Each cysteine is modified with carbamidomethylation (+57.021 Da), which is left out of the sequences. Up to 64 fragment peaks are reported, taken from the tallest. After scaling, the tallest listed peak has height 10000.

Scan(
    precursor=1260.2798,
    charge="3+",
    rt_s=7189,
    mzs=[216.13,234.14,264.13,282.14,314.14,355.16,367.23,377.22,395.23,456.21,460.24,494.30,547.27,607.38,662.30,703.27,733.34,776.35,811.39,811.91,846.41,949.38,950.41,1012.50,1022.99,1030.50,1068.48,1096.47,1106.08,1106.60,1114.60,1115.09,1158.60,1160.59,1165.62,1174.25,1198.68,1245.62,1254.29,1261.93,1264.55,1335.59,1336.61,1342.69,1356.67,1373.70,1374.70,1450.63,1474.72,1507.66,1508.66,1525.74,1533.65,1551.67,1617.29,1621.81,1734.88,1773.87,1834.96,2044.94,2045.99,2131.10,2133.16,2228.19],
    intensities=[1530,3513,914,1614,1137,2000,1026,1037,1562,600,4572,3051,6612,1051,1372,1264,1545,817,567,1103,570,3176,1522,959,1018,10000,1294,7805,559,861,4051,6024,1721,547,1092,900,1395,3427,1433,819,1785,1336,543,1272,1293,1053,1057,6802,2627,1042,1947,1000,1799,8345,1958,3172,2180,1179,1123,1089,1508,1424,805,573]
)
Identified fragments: 1030.50 [y10], 1551.67 [b15], 1096.47 [b10], 1450.63 [b14], 547.27 [y5], 1115.09 [y21²⁺+i], 460.24 [y4], 1114.60 [y21²⁺], 234.14 [y2], 1245.62 [y12], 949.38 [b9], 1621.81 [y15], 494.30 [int(PPSLV)], 1474.72 [y14], 1734.88 [y16], 355.16 [int(PAAD)], 1533.65 [b15-H2O], 1264.55 [b12], 1158.60 [y11], 282.14 [int(PPS)], 395.23 [int(PPSL)], 733.34 [y7], 216.13 [y2-H2O], 1254.29 [precursor-H2O³⁺], 2131.10 [y20], 662.30 [y6], 1335.59 [b13], 1356.67 [y13-NH3], 703.27 [b7], 314.14 [int(DTP)], 2044.94 [b20], 1374.70 [y13+i], 1373.70 [y13], 607.38 [int(PPSLVL)], 1022.99 [b20²⁺], 1012.50 [y10-H2O], 264.13 [int(PPS-H2O)], 776.35 [b15²⁺], 456.21 [int(PAADT)], 2228.19 [y21], 846.41 [y8], 811.39 [y15²⁺], 1106.08 [y21-NH3²⁺]
ID: GSDGDRDFVFPAADTPPSLVLFTQSKPSLADSPESK, confident, 99%
Mass error: -5.2 ppm; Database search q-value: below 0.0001; Organism: Ruegeria pomeroyi

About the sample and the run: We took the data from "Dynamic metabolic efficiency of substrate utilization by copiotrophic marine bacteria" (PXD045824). Organisms in this study: Alteromonas macleodii and Ruegeria pomeroyi DSS-3. Conditions of this sample: strain: DSS-3; material: cells; medium: acetate. The protein sample was treated with trypsin for digestion. Source instrument: Orbitrap Fusion.